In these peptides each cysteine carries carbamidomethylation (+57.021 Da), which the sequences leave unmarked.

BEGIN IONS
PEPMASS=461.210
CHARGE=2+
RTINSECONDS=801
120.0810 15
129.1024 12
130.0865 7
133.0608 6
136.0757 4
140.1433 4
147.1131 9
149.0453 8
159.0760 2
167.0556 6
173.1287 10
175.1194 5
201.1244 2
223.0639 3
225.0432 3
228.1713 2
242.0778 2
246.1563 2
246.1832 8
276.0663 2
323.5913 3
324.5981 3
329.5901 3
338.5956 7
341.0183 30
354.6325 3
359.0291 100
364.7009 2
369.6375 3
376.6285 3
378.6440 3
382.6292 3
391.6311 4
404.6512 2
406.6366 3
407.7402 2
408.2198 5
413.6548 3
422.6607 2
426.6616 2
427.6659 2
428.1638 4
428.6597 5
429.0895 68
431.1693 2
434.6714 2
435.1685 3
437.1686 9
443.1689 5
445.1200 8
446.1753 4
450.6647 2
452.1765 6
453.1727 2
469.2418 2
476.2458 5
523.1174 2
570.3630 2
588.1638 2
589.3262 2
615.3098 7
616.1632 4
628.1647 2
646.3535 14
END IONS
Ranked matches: {"DCGLTEAR": "70%"}
Matched peaks: 175.1194 is y1, 246.1563 is y2, 476.2458 is y4, 589.3262 is y5, 646.3535 is y6, 276.0663 is b2, 446.1753 is b4, 428.1638 is b4-H2O

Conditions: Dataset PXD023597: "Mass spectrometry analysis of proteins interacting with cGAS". organism=Homo sapiens. The study looks for proteins that associate with the DNA sensor cGAS. HEK293A cells expressing SFB-tagged cGAS or an empty vector, infected with HSV-1 or mock-infected, were used for S-protein pull-down followed by mass spectrometry. PCBP2 was then followed up as a negative regulator of cGAS activity. The proteins had been digested by trypsin. The instrument was LTQ Orbitrap Elite, and the fragmentation method was HCD.